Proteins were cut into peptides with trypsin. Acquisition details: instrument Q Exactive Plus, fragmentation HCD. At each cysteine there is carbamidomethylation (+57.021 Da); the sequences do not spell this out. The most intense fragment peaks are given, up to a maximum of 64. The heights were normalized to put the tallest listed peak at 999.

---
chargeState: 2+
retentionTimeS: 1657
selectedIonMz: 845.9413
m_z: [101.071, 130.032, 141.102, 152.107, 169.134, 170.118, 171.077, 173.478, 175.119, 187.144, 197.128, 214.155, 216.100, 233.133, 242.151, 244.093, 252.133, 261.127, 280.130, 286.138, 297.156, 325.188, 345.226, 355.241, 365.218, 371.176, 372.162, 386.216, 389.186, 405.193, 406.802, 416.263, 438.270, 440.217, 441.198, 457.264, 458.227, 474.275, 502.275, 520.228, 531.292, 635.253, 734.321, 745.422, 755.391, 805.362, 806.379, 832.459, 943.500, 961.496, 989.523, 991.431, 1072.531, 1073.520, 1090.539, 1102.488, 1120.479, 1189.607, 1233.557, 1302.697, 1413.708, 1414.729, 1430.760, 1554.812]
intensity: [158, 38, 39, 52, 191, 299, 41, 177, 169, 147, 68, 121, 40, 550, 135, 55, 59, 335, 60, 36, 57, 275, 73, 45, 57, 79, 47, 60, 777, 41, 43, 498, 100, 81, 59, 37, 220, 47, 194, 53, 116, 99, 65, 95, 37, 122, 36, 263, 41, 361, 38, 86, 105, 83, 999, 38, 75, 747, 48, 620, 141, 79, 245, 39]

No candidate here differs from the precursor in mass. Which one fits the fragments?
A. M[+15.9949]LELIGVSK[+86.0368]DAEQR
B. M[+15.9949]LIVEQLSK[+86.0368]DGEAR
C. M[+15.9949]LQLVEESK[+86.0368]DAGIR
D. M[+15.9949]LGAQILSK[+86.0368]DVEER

C: M[+15.9949]LQLVEESK[+86.0368]DAGIR. b and y ions with a match: 3 for A, 4 for B, 14 for C and 5 for D.

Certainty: 0.90
Ions assigned: 1090.54 [y9], 389.19 [b3], 1189.61 [y10], 1302.70 [y11], 233.13 [a2], 416.26 [y4], 961.50 [y8], 261.13 [b2], 325.19 [b3-CH4SO], 832.46 [y7], 1430.76 [y12], 458.23 [K[+86.0368]DAG internal], 502.28 [b4], 175.12 [y1], 101.07 [Q immonium], 1413.71 [y12-NH3], 242.15 [LQ internal], 214.16 [LQ-CO internal], 531.29 [y5], 1072.53 [y9-H2O], 438.27 [b4-CH4SO], 745.42 [y6], 1073.52 [y9-NH3], 371.18 [b3-H2O], 345.23 [y3], 197.13 [b2-CH4SO], 244.09 [DAG internal], 474.28 [a4], 372.16 [b3-NH3]